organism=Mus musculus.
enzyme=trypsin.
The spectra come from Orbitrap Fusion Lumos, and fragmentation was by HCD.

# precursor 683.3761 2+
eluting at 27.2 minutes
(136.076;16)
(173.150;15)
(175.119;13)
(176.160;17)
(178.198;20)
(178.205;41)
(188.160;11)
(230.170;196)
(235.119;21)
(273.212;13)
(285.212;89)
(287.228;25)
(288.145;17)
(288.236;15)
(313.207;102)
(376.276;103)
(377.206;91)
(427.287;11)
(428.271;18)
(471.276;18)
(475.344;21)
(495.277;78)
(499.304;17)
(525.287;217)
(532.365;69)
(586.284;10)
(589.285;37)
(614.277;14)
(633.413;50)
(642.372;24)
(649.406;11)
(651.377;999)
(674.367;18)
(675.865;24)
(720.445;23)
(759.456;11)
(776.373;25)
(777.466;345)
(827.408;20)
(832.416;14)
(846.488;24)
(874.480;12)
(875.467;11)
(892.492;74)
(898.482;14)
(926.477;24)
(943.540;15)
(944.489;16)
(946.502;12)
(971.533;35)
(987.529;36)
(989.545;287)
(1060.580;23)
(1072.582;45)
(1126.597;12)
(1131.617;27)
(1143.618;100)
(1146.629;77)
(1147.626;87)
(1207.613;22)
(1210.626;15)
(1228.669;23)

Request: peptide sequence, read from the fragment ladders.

The precursor at m/z 683.3761 with charge 2+ has a neutral mass of 1364.738 Da.

y-ion ladder, read starting at the C-terminus, from H2O plus a proton (19.018):
y1 376.276: +357.258 = K(+229.16)
y2 475.344: +99.068 = V
y3 532.365: +57.021 = G
y4 633.413: +101.048 = T
y5 720.445: +87.032 = S
y6 777.466: +57.021 = G
y7 892.492: +115.026 = tentatively D
y8 989.545: +97.053 = P
Intact peptide (MH+) less the final y ion: 376.20 = M(+15.99) with the terminal +229.16

b series, read from the N-terminus, beginning at a proton (1.007):
b1 377.206: +376.199 = M(+15.99) with the terminal +229.16
b3 589.285: +212.079 = possibly D + P (order not shown)

Sequence with mass gaps: (+229.16)-M(+15.99)P<gap 115.026>GSTGVK(+229.16).

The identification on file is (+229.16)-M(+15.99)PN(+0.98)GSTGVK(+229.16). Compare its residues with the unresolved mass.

- N(+0.98): calculated 115.027, observed 115.026
Total: 1364.738 Da calculated, 1364.738 Da from the precursor.

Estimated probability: 99%
Fragment annotation: 376.276 = y1 | 475.344 = y2 | 532.365 = y3 | 633.413 = y4 | 720.445 = y5 | 777.466 = y6 | 892.492 = y7 | 989.545 = y8 | 495.277 = y8²⁺ | 377.206 = b1 | 589.285 = b3 | 759.456 = y6-H2O | 874.480 = y7-H2O | 875.467 = y7-NH3 | 971.533 = y8-H2O | 525.287 = b3-CH4SO | 827.408 = b7-CH4SO | 926.477 = b8-CH4SO | 651.377 = precursor-CH4SO²⁺ | 674.367 = precursor-H2O²⁺ | 230.170 = cleaved tag